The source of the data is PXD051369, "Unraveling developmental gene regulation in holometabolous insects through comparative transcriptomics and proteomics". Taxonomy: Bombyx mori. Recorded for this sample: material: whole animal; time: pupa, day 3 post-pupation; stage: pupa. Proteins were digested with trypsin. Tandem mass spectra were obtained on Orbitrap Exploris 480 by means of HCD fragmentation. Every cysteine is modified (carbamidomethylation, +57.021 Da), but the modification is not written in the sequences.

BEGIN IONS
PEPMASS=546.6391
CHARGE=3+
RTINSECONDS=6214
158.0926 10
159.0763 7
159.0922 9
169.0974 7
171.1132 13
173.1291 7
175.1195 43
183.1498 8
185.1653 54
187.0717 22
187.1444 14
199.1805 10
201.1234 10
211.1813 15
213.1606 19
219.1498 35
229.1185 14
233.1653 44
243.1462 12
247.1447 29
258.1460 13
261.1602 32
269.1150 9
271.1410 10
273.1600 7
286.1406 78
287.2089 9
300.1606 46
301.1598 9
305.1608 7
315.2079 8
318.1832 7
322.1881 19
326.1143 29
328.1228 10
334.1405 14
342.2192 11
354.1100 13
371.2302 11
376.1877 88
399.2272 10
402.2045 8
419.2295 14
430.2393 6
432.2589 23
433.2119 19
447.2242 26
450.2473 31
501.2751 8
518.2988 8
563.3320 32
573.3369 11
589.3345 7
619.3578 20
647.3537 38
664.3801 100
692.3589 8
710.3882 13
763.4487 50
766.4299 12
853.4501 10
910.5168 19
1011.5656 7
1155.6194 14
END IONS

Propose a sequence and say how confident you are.
LVGGGVGSTFVTLQFR (confidence 99%)

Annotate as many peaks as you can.
m/z 664.3801: y5
m/z 185.1653: a2
m/z 763.4487: y6
m/z 175.1195: y1
m/z 647.3537: y5-NH3
m/z 563.3320: y4
m/z 450.2473: y3
m/z 910.5168: y7
m/z 322.1881: y2
m/z 213.1606: b2
m/z 1155.6194: y10
m/z 710.3882: b9-H2O
m/z 271.1410: int(VGGG)
m/z 158.0926: y1-NH3
m/z 305.1608: y2-NH3
m/z 1011.5656: y8